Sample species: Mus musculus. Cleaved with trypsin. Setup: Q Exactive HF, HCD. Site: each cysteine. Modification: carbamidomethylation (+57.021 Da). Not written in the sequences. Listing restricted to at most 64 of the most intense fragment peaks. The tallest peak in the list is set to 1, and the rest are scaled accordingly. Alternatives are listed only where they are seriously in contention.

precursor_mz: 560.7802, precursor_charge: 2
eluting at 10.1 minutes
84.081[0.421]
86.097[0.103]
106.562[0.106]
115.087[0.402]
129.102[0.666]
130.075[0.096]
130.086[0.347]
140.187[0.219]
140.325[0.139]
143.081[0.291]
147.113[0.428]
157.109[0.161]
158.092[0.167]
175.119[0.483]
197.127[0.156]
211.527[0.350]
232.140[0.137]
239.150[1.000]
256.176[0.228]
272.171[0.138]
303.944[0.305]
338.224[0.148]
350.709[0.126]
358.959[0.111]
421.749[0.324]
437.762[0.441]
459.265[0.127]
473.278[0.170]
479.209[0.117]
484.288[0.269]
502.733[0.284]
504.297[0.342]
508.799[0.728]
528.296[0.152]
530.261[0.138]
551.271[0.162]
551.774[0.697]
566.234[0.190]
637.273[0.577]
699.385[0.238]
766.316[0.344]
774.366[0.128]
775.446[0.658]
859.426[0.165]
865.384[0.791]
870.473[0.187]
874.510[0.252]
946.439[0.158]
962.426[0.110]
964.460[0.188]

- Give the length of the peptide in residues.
  A total of 10 residues.

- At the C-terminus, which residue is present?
  Arginine, written R.

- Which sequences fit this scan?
  VRVEASGCSR - high

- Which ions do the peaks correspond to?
  175.119 y1, 479.209 y4, 566.234 y5, 637.273 y6, 766.316 y7, 865.384 y8, 256.176 b2, 484.288 b4, 699.385 b7, 946.439 b9, 157.109 y1-H2O, 158.092 y1-NH3, 502.733 y9-NH3 2+, 239.150 b2-NH3, 338.224 b3-NH3, 551.774 precursor-H2O 2+

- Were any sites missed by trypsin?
  Yes, 1; the enzyme did not cut after R2.